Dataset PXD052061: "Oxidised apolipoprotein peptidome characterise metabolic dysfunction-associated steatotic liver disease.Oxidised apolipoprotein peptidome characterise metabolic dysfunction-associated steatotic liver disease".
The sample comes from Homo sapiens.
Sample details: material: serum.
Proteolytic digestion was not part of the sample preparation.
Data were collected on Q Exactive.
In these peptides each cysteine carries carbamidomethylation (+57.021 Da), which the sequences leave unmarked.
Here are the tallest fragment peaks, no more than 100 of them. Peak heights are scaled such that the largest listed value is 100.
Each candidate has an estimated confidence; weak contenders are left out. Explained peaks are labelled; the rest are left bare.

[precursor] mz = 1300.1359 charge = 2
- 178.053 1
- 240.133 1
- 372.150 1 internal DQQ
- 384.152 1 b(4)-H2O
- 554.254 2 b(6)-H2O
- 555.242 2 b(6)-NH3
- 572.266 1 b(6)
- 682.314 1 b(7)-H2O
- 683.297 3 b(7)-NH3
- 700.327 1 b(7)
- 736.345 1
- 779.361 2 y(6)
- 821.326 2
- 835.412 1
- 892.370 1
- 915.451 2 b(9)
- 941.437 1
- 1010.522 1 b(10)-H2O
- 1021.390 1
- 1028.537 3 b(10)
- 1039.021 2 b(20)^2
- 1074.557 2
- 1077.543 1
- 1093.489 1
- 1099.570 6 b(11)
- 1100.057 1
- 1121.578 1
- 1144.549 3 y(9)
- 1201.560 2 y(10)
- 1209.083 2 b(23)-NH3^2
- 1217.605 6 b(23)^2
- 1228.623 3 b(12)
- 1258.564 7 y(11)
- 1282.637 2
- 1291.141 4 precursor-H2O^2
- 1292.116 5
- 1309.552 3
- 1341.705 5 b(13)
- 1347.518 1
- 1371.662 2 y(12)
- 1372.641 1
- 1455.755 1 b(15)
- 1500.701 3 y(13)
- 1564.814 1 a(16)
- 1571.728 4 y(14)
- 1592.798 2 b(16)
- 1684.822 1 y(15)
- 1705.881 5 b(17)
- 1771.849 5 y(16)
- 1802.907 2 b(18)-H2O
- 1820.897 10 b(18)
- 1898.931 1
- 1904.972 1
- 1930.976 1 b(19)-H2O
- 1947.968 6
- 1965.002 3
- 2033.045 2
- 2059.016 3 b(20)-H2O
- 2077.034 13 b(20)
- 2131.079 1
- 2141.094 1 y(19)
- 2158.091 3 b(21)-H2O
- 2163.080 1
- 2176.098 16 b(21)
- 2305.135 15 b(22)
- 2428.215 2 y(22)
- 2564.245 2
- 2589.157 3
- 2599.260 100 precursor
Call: GNTEGLQKSLAELGGHLDQQVEEF
Certainty: 99%
PTMs: none | Molecular formula: C111H175N31O41 | Precursor mass error: +0.4 ppm | Matched intensity: 83% | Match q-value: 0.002 | Protein: Apolipoprotein A-IV (APOA4, P06727) | Protein positions: 280-303 | Species: Homo sapiens | Neutral mass: 2598.257 Da